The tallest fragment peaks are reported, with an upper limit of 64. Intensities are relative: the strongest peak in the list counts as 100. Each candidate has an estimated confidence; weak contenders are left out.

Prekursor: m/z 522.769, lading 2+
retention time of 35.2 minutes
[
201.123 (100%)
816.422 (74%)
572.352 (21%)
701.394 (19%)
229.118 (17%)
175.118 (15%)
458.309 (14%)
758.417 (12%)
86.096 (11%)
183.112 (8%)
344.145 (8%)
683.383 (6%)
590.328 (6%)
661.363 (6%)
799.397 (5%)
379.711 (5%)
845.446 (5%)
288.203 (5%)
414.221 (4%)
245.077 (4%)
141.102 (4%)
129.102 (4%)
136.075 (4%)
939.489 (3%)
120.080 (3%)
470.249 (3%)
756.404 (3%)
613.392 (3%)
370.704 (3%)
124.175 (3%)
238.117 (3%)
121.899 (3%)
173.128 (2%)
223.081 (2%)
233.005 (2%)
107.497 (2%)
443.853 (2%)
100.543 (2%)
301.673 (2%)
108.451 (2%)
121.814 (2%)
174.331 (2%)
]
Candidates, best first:
  DLDENGIIR, probability 99%
Modified residues: none
Theoretical neutral mass: 1043.5247 Da
Share of listed intensity explained: 74%
From protein: DNA-directed RNA polymerase subunit beta (rpoB, A0A2D3LHQ5)
Order not fixed by the main ion series: D1-L2, G6-I7
Ions assigned: 175.118 [y1] | 288.203 [y2] | 458.309 [y4] | 572.352 [y5] | 701.394 [y6] | 816.422 [y7] | 229.118 [b2] | 344.145 [b3] | 683.383 [y6-H2O] | 799.397 [y7-NH3] | 201.123 [a2] | 245.077 [internal DE] | 86.096 [immonium L/I]
Likely co-fragmented peptide: LSSPATLNSR (2+), giving 590.328 [y5] | 661.363 [y6] | 758.417 [y7] | 845.446 [y8]

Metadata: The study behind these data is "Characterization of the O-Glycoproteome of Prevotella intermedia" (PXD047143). The sample originates from Prevotella intermedia ATCC 25611 = DSM 20706. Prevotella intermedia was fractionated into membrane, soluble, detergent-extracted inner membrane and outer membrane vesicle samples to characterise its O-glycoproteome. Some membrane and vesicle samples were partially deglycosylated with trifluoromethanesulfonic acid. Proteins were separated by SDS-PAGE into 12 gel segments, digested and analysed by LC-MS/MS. The sample: strain: ATCC 25611. The protease used was trypsin. Measured on Orbitrap Fusion Lumos.